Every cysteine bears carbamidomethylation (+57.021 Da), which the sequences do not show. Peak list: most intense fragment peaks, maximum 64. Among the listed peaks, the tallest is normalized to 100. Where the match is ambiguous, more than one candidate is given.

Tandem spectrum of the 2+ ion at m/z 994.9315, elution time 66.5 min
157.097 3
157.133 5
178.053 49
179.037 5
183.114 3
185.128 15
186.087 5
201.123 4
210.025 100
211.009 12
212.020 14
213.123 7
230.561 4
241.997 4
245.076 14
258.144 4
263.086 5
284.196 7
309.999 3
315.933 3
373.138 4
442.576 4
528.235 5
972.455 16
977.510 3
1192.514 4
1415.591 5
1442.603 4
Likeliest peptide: ALVLDCHYPEDEVGQED [90%]
Modified residues: only the fixed ones | Elemental formula: C84H125N21O33S | Calculated monoisotopic mass: 1987.8469 Da | Mass error: +0.8 ppm | Matched intensity: 22% | Source protein: Complement component 1 Q subcomponent-binding protein, mitochondrial (C1QBP, Q07021) | Protein positions: 181-197 | Neutral mass: 1987.848 Da | Specificity: one end was not made by the enzyme | Residues whose order the peaks leave open: A1-L2, L4-Y8, P9-E12, V13-Q15, E16-D17
Fragment annotation:
ion	m/z
b8	972.455
b2	185.128
y2-H2O	245.076
b3	284.196
y2	263.086
a2	157.133
b12	1442.603
y3-H2O	373.138

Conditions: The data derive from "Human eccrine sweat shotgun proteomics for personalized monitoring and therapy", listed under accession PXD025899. The analysed material came from Homo sapiens. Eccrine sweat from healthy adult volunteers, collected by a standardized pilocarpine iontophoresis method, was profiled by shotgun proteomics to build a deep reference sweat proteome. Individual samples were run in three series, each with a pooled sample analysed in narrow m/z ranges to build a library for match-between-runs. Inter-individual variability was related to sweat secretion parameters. Recorded for this sample: run type: pooled QC. Protease used: trypsin. Run on Q Exactive Plus, fragmented with HCD.